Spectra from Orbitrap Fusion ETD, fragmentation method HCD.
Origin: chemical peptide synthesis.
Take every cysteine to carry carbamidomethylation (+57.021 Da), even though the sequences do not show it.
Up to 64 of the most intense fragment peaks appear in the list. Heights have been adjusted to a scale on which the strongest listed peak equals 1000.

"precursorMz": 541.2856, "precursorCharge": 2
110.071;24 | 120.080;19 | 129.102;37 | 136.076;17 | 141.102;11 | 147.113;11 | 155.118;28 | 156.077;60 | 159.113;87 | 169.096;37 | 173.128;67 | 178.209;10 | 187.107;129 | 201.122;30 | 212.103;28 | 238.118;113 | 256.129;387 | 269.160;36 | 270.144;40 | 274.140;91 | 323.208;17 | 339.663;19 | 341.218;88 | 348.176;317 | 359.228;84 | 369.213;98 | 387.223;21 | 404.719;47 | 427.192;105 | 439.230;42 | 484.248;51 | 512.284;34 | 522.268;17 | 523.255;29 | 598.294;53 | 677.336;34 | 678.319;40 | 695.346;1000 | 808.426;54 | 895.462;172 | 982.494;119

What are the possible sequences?
VSSLPNSQIH
Reliability: 0.99

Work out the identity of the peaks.
y1 +H at 156.08 | y2 +I at 269.16 | y4 +SQ at 484.25 | y5 +N at 598.29 | y6 +P at 695.35 | y6(2+) at 348.18 | y7 +L at 808.43 | y7(2+) at 404.72 | y8 +S at 895.46 | y9 +S at 982.49 | b2 +VS at 187.11 | b3 +S at 274.14 | b4 +L at 387.22 | y6-H2O at 677.34 | y6-NH3 at 678.32 | y6-NH3(2+) at 339.66 | y8-H2O(2+) at 439.23 | b2-H2O at 169.10 | b3-H2O at 256.13 | b4-H2O at 369.21 | a2 at 159.11 | a4 at 359.23 | internal-SL-CO at 173.13 | internal-SL at 201.12 | internal-PN at 212.10 | internal-PNSQ at 427.19 | imm(H) at 110.07

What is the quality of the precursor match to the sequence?
theoretical_mz=541.2855; error=+0.3 ppm.

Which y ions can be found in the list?
y1, y2, y4, y5, y6, y7, y8 and y9.

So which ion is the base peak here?
The peak at m/z 695.346 is assigned to y6, which represents the last 6 residues (PNSQIH), charge 1+.

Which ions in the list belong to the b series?
b2, b3 and b4.